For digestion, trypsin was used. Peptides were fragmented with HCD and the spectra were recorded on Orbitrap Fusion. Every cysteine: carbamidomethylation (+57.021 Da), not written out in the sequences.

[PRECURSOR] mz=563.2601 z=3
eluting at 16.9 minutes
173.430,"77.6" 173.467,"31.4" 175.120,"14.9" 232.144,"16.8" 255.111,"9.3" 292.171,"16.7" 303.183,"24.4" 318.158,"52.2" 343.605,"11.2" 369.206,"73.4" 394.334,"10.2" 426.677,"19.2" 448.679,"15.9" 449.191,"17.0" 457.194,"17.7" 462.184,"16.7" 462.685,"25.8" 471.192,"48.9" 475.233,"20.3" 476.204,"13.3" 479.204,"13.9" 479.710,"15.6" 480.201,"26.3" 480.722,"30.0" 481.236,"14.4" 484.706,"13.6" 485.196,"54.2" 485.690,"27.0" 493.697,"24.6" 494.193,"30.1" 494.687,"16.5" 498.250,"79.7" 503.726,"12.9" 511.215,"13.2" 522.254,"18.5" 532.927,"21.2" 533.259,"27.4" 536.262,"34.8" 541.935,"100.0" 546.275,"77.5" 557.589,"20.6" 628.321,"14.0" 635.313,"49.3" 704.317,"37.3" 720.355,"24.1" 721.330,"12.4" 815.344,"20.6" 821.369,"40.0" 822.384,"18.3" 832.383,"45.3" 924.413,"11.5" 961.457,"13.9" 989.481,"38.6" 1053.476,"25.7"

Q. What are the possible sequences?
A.
1. M(ox)DRVTTFGEHEHGR	0.99

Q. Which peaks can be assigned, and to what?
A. 175.120: y1, 232.144: y2, 369.206: y3, 498.250: y4, 635.313: y5, 318.158: y5++, 821.369: y7, 720.355: b6, 924.413: b8, 1053.476: b9, 476.204: y8-NH3++, 989.481: b9-CH4SO, 541.935: prec-CH4SO+++, 557.589: prec-NH3+++

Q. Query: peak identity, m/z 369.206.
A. The signal at m/z 369.206 corresponds to y3, namely the last 3 residues (HGR), charge 1+.